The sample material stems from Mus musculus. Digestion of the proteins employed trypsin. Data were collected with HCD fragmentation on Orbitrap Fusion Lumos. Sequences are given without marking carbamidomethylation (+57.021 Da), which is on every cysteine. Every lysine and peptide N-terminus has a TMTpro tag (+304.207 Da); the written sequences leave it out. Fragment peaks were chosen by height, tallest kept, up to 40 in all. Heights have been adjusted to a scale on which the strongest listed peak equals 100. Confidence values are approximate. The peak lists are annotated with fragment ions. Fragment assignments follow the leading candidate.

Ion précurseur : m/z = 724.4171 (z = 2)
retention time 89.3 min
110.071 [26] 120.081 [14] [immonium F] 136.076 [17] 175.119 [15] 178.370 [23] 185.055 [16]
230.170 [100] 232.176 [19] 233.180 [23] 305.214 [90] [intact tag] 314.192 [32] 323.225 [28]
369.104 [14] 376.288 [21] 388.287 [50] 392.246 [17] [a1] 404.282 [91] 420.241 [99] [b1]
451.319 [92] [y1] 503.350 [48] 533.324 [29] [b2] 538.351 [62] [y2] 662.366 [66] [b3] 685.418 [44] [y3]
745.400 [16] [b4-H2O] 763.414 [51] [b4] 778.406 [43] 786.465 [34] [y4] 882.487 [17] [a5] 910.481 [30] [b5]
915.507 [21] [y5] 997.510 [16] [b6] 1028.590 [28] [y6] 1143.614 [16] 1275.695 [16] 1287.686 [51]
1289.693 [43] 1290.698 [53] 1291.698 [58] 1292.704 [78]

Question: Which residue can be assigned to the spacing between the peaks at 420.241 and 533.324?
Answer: Gap: 113.083 | Match: leucine or isoleucine (L/I) | Residue mass: 113.084

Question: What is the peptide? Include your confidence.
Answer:
- DLETFSK - fairly confident